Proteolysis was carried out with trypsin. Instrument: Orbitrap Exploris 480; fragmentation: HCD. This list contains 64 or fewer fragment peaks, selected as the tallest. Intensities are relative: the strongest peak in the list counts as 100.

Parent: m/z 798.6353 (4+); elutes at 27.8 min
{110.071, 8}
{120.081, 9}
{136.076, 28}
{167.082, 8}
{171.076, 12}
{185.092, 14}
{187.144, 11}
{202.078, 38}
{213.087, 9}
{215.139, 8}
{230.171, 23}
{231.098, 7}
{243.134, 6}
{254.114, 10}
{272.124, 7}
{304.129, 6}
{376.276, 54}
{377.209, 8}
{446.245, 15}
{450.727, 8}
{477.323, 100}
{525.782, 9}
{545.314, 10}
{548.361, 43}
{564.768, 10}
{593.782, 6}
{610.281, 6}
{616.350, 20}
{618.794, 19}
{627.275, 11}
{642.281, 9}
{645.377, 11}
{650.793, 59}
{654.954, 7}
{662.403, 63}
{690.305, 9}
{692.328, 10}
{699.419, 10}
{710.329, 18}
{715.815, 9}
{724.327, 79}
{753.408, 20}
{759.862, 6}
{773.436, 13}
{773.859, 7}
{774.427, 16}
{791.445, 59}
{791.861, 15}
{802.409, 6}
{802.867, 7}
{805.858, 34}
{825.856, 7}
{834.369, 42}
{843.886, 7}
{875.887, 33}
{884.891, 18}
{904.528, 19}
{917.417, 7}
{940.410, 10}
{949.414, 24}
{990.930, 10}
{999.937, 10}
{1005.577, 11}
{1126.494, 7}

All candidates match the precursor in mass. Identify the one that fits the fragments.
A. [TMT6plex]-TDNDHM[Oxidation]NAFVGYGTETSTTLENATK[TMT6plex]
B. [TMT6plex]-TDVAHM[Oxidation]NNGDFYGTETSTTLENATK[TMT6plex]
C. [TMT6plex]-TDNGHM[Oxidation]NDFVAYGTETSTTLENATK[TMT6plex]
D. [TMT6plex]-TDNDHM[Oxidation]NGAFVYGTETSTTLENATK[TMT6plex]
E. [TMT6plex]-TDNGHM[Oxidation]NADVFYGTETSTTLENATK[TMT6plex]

The answer is B. Matched b and y ion counts: 14 for A, 21 for B, 14 for C, 14 for D and 15 for E.

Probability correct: 99%
Matched peaks: imm H (110.071), imm F (120.081), imm Y (136.076), int. TL-CO (187.144), int. TE-H2O (213.087), int. TL (215.139), cleaved tag (230.171), int. TE (231.098), int. LE (243.134), y(1) (376.276), b(5)++ (377.209), b(2) (446.245), b(6)++ (450.727), y(2) (477.323), b(3) (545.314), y(3) (548.361), b(8)++ (564.768), b(4) (616.350), b(10)-NH3++ (642.281), y(4)-NH3 (645.377), b(10)++ (650.793), y(4) (662.403), b(11)-NH3++ (715.815), b(11)++ (724.327), b(5) (753.408), y(5)-H2O (773.436), y(5) (791.445), b(12)++ (805.858), b(13)-NH3++ (825.856), b(13)++ (834.369), b(14)-H2O++ (875.887), b(14)++ (884.891), y(6) (904.528), b(15)-H2O++ (940.410), b(15)++ (949.414), b(16)-H2O++ (990.930), b(16)++ (999.937), y(7) (1005.577)